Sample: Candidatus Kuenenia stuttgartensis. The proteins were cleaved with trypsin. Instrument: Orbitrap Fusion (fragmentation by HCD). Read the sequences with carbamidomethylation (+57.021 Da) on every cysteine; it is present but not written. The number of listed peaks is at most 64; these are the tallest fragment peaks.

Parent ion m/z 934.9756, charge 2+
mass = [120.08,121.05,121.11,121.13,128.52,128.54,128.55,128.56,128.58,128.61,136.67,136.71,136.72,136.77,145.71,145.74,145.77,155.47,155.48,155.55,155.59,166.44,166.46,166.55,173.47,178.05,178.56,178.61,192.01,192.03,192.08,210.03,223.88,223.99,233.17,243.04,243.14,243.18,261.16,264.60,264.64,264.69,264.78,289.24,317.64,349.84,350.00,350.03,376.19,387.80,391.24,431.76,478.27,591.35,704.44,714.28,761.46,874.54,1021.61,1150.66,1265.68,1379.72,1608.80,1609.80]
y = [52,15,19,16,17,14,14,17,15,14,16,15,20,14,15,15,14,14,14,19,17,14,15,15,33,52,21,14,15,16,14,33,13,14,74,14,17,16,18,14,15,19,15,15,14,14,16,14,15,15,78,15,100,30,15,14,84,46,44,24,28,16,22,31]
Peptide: IFDNNDEFLGLISPFK (high, 99%)
Modifications: none
Precursor error: +0.6 ppm
Bond coverage: 12 of 15
Precursor neutral mass: 1867.937 Da
Fragment annotation: 120.08 is immonium F, 233.17 is a2, 261.16 is b2, 376.19 is b3, 391.24 is y3, 478.27 is y4, 591.35 is y5, 704.44 is y6, 761.46 is y7, 874.54 is y8, 1021.61 is y9, 1150.66 is y10, 1265.68 is y11, 1379.72 is y12, 1608.80 is y14, 1609.80 is y14+i